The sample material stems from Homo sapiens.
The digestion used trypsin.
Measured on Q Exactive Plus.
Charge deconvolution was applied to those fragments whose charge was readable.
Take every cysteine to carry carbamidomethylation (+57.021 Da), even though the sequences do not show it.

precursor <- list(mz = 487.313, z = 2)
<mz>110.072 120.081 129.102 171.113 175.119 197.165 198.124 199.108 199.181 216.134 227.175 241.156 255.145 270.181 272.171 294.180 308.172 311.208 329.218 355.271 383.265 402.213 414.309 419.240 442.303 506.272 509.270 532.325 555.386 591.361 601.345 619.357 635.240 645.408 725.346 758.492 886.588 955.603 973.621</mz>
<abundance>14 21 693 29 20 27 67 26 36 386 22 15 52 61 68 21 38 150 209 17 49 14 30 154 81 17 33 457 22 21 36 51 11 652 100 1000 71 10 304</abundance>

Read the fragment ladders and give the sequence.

A precursor at m/z 487.313 with charge 2+ means a neutral mass of 972.611 Da.

From a start of water plus a proton (19.018), the y ions read from the C-terminal end:
y1 175.119: +156.101 = R
y2 272.171: +97.052 = P
y3 419.240: +147.069 = F
y4 532.325: +113.085 = L/I
y5 645.408: +113.083 = L/I
y6 758.492: +113.084 = L/I
y7 886.588: +128.096 = K
The gap from the last y ion to the whole peptide (MH+) is 87.03, which corresponds to S

b-ion series, N-terminus onward, starting at 1.007 (a proton):
b2 216.134: +215.127 = possibly K + S (order not shown)
b3 329.218: +113.084 = L/I
b4 442.303: +113.085 = L/I
b5 555.386: +113.083 = L/I
The gap from the last b ion to the whole peptide (MH+, less water) is 400.22, which corresponds to an open gap

SKLILFPR is the matched peptide, and its calculated mass is 972.612 Da. The steps do not tell L from I, so the letters chosen there are not shown by the ladders.

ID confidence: 99%
Ions assigned:
y1	175.119
y2	272.171
y3	419.240
y4	532.325
y5	645.408
y6	758.492
y7	886.588
b2	216.134
b3	329.218
b4	442.303
b5	555.386
y2-NH3	255.145
y3-NH3	402.213
b2-H2O	198.124
b2-NH3	199.108
b3-H2O	311.208
a4	414.309
precursor	973.621
LI-CO internal	199.181
LI internal	227.175
KLI internal	355.271
immonium F	120.081